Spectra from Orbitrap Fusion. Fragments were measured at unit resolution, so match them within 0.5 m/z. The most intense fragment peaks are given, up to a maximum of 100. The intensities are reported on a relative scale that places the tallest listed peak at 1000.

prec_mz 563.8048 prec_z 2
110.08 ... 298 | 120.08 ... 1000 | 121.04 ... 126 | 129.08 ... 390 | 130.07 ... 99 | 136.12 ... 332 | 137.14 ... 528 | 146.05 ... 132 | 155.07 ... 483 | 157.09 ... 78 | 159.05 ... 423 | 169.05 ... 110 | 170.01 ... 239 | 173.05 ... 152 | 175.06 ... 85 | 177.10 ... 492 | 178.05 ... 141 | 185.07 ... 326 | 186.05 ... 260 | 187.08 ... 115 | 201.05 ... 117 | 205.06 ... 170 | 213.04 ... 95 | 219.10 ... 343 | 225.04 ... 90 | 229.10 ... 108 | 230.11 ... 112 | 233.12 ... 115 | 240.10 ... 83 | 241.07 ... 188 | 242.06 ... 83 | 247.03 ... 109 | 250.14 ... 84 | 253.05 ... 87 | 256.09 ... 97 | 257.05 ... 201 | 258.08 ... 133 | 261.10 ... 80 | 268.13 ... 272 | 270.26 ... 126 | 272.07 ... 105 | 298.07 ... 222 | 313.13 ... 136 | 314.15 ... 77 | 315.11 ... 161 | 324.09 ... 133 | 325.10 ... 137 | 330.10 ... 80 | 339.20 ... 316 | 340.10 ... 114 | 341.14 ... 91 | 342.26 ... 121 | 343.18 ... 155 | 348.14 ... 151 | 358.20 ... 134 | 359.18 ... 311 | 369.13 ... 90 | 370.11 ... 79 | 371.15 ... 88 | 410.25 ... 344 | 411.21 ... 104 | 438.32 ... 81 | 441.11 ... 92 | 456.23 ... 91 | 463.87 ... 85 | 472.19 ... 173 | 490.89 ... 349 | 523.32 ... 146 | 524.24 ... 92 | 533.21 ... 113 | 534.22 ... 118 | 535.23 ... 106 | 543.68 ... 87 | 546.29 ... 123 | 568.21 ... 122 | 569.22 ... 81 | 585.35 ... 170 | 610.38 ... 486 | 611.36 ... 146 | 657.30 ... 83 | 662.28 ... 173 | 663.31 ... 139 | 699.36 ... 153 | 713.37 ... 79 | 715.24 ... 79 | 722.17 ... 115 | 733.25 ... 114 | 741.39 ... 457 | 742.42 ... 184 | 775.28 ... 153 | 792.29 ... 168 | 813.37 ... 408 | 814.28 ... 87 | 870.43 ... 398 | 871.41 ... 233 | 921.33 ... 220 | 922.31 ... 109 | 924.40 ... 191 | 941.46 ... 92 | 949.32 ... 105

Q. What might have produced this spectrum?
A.
1) AGQEMSLAALK[+8.0142] (confidence 0.99)

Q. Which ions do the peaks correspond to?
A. [(155.07, "y1"), (268.13, "y2"), (339.20, "y3"), (410.25, "y4"), (523.32, "y5"), (610.38, "y6"), (741.39, "y7"), (870.43, "y8"), (129.08, "b2"), (257.05, "b3"), (137.14, "y1-H2O"), (250.14, "y2-H2O"), (240.10, "b3-NH3"), (369.13, "b4-NH3"), (229.10, "a3"), (411.21, "y4 isotope"), (611.36, "y6 isotope"), (742.42, "y7 isotope"), (871.41, "y8 isotope")]

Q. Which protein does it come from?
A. mRNA-decapping enzyme 1A (DCP1A, Q9NPI6), residues 7 to 17.

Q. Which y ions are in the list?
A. y1, y2, y3, y4, y5, y6, y7 and y8.

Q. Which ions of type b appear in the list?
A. b2 and b3.